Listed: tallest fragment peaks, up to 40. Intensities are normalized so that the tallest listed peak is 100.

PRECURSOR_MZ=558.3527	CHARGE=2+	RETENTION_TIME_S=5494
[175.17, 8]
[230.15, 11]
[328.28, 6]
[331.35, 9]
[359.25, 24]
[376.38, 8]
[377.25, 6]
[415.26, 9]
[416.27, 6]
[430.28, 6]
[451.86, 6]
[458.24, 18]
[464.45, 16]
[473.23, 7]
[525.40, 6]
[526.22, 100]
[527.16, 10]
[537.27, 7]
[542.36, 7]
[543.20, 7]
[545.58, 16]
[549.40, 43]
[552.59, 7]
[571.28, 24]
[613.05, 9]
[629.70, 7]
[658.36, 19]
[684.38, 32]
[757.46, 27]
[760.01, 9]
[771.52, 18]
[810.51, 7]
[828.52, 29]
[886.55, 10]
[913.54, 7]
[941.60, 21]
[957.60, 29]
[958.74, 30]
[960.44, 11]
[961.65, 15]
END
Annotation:
y1 +R 175.17
y5 545.58
y6 +L 658.36
y7 +V 757.46
b1 +(+229.16)-E 359.25
b2 +V 458.24
b3 +L 571.28
b4 +I 684.38
b5 +S 771.52
b6 +G 828.52
b7 +L 941.60
y3-NH3 328.28
y4-NH3 415.26
b6-H2O 810.51
a1 331.35
a2 430.28
a3 543.20
a7 913.54
precursor-H2O++ 549.40
Leading candidate: (+229.16)-EVLISGLR
How sure: 99%
Elemental formula: C47[13C]4H91N12[15N]O14 | Monoisotopic mass: 1114.6913 Da | Backbone bonds with an ion: 7 of 7 | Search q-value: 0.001 | Protein match: CDP-diacylglycerol--glycerol-3-phosphate 3-phosphatidyltransferase (PAPYR_968, A0ABQ8UU33) | Location: 107-114 | Neutral mass: 1114.691 Da

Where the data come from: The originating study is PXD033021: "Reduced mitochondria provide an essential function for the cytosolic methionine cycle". The sample was sourced from Paratrimastix pyriformis. Sample details: material: cells; tmt channels: differential centrifugation subcellular fractions (LOPIT). Protease for the digest: trypsin. Tandem mass spectra were obtained on Orbitrap Fusion by means of CID fragmentation. Fragments were measured at unit resolution, so match them within 0.5 m/z.